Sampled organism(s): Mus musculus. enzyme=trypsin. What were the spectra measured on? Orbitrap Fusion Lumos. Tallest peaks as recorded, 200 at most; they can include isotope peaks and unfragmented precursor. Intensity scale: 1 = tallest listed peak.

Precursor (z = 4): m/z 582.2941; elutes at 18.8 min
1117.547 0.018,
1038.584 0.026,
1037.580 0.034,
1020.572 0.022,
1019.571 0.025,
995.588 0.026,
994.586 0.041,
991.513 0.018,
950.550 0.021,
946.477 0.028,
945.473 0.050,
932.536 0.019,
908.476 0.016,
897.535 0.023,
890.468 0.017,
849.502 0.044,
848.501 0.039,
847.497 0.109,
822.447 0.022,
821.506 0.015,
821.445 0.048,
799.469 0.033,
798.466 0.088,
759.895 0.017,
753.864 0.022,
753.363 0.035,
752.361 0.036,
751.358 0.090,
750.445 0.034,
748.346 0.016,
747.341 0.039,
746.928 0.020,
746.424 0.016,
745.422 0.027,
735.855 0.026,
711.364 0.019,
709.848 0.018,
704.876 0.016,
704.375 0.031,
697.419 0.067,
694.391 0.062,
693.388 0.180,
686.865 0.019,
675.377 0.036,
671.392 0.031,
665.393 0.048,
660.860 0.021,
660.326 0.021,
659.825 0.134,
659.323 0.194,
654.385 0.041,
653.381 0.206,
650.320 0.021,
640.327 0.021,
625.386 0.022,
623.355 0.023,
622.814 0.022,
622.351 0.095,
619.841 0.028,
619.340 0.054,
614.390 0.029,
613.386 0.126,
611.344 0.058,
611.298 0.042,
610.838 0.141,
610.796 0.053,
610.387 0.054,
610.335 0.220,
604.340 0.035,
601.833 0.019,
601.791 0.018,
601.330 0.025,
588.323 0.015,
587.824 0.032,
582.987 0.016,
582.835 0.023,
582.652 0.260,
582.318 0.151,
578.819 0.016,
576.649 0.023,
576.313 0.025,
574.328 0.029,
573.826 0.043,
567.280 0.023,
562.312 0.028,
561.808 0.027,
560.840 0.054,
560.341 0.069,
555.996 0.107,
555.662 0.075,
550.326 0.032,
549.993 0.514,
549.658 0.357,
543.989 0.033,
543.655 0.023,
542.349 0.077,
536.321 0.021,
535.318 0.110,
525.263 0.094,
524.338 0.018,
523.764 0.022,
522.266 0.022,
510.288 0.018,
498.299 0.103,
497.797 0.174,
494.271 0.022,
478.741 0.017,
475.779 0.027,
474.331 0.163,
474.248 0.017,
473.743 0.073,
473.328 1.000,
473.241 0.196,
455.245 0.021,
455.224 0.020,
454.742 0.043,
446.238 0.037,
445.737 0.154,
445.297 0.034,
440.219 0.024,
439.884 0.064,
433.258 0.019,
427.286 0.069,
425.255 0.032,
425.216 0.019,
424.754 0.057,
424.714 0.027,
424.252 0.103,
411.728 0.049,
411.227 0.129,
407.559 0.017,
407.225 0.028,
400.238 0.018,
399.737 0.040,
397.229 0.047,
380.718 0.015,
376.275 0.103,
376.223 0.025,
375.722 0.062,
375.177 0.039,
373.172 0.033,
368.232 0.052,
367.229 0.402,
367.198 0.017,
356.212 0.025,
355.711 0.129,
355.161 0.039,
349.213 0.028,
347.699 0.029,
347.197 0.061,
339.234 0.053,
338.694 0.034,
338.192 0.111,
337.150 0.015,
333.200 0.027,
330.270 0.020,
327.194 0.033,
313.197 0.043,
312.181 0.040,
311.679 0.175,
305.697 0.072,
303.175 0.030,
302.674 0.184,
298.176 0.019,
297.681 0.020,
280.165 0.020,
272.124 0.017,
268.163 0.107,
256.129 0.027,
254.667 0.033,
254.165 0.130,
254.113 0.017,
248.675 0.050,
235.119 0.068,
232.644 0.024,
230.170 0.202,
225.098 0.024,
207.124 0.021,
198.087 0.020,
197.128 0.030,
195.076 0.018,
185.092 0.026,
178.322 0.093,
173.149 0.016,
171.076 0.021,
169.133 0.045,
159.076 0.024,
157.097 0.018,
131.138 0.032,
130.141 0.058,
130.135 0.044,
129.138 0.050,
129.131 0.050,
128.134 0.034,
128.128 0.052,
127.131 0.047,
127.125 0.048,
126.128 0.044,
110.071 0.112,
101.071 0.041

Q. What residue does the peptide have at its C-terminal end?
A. Residue: lysine (K).

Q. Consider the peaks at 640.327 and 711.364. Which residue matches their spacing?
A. Observed 71.037, residue mass 71.037, matched to alanine (A).

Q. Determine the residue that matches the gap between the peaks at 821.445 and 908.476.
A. It works out to 87.031, which fits serine (S) (residue mass 87.032).

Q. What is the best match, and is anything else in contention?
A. {"[TMT6plex]-HPASAQSTPSSTPHAS[Phospho]PK[TMT6plex]": "firm"}

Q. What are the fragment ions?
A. 101.07 is imm(Q), 110.07 is imm(H), 126.13 is reporter, 127.13 is reporter, 127.13 is reporter, 128.13 is reporter, 128.13 is reporter, 129.13 is reporter, 129.14 is reporter, 130.14 is reporter, 130.14 is reporter, 131.14 is reporter, 157.10 is int PS-CO, 159.08 is int AS, 185.09 is int PS, 207.12 is int PH-CO, 230.17 is whole tag, 232.64 is b2^2+, 235.12 is int PH, 254.11 is int PSS-H2O, 256.13 is int PAS, 268.16 is b3^2+, 272.12 is int PSS, 302.67 is b4-H2O^2+, 303.18 is b4-H2O^2+ iso1, 311.68 is b4^2+, 312.18 is b4^2+ iso1, 338.19 is b5-H2O^2+, 338.69 is b5-H2O^2+ iso1, 339.23 is a1, 347.20 is b5^2+, 347.70 is b5^2+ iso1, 367.23 is b1, 368.23 is b1 iso1, 373.17 is int STPS, 375.72 is y5-H3PO4^2+, 376.22 is y5-H3PO4^2+ iso1, 376.28 is y1, 411.23 is b6^2+, 411.73 is b6^2+ iso1, 424.25 is y6-H3PO4^2+, 424.71 is y5^2+, 424.75 is y6-H3PO4^2+ iso1, 425.22 is y5^2+ iso1, 425.26 is y6-H3PO4^2+ iso2, 439.88 is y10^3+, 440.22 is y10^3+ iso1, 445.74 is b7-H2O^2+, 446.24 is b7-H2O^2+ iso1, 454.74 is b7^2+, 455.22 is int PASAQ, 455.25 is b7^2+ iso1, 473.24 is y6^2+, 473.33 is y2, 473.74 is y6^2+ iso1, 474.25 is y6^2+ iso2, 474.33 is y2 iso1, 523.76 is y7^2+, 535.32 is b3, 536.32 is b3 iso1, 542.35 is y3-H3PO4, 561.81 is y9-H3PO4^2+, 562.31 is y9-H3PO4^2+ iso1, 567.28 is y8^2+, 601.79 is y9-H2O^2+, 604.34 is b4-H2O, 610.34 is y10-H3PO4^2+, 610.80 is y9^2+, 610.84 is y10-H3PO4^2+ iso1, 611.30 is y9^2+ iso1, 611.34 is y10-H3PO4^2+ iso2, 613.39 is y4-H3PO4, 614.39 is y4-H3PO4 iso1, 622.35 is b4, 623.36 is b4 iso1, 640.33 is y3, 650.32 is y10-H2O^2+, 659.32 is y10^2+, 659.83 is y10^2+ iso1, 660.33 is y10^2+ iso2, 660.86 is y11-H3PO4^2+, 665.39 is a5, 675.38 is b5-H2O, 693.39 is b5, 694.39 is b5 iso1, 704.38 is y12-H3PO4^2+, 704.88 is y12-H3PO4^2+ iso1, 709.85 is y11^2+, 711.36 is y4, 750.45 is y5-H3PO4, 821.45 is b6, 822.45 is b6 iso1, 847.50 is y6-H3PO4, 848.50 is y6-H3PO4 iso1, 890.47 is b7-H2O, 908.48 is b7, 945.47 is y6, 946.48 is y6 iso1, 991.51 is b8-H2O

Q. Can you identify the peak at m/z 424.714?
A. Identity of m/z 424.714: y5^2+ - the last 5 residues (HASPK), charge 2+.